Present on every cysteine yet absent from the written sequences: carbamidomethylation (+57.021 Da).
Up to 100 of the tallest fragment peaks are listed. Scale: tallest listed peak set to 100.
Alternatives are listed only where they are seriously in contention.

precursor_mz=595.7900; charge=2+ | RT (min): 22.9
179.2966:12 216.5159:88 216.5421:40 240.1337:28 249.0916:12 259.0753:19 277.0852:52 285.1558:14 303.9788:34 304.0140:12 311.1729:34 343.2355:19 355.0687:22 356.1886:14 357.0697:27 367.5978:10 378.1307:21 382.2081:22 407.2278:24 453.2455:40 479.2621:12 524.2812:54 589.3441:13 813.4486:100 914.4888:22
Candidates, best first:
1) M[+15.9949]ETPQSASPVK | fairly confident
PTMs: oxidation on M1; Molecular formula: C49H83N13O19S; Explained intensity: 36%; Cleavages seen: 3 of 10; Organism: Danio rerio; Order taken from the database: M1-E2, P4-S8, P9-K11
Assignments:
- 343.2355: y3
- 813.4486: y8
- 407.2278: y8²⁺
- 914.4888: y9
- 277.0852: b2
- 378.1307: b3
- 259.0753: b2-H2O
- 249.0916: a2

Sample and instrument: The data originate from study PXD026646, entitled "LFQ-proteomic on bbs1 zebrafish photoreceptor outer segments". Organism(s): Danio rerio. Study of the role of Bbs1/BBSome in zebrafish photoreceptor outer segment protein composition. Outer segments were mechanically isolated and sucrose-gradient enriched from adult (5 month) zygotic bbs1 mutants and wild-type sibling controls (4 pooled samples each) and analysed by label-free quantitative proteomics. Enzyme used for proteolysis: trypsin. Spectra were recorded on Q Exactive HF using HCD fragmentation.